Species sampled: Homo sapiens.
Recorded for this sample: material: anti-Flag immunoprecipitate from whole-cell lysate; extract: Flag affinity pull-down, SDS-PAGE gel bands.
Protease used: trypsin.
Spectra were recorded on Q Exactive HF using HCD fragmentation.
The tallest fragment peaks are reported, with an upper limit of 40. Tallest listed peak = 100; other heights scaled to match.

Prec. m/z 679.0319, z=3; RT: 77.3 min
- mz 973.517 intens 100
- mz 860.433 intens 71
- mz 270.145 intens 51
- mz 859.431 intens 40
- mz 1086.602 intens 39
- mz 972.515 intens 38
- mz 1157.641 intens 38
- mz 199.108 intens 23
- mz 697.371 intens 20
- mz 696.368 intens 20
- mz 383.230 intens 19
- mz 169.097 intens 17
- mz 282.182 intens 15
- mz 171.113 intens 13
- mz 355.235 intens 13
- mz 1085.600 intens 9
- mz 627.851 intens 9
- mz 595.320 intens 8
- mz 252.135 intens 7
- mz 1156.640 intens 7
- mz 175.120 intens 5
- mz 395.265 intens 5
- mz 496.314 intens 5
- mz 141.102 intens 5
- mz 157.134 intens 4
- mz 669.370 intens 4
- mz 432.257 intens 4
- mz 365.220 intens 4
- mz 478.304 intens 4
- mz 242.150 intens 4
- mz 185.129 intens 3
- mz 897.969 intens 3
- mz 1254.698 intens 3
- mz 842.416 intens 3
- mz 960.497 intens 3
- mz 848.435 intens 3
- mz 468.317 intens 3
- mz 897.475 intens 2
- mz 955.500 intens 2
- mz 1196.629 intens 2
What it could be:
  LQVLEQQHVIDDLSLER, fairly confident
PTMs: none | Calculated monoisotopic mass: 2034.0746 Da | Precursor mass error: -0.3 ppm | Bond coverage: 4 of 16 | Protein match: Janus kinase and microtubule-interacting protein 1 (JAKMIP1, Q96N16) | Residues: 400-416 | Protein's organism: Homo sapiens
Fragment matches: 175.12 [y1 +R], 960.50 [y8], 1196.63 [y10 +HV], 897.48 [y15++], 242.15 [b2 +LQ], 897.97 [y15++ iso1]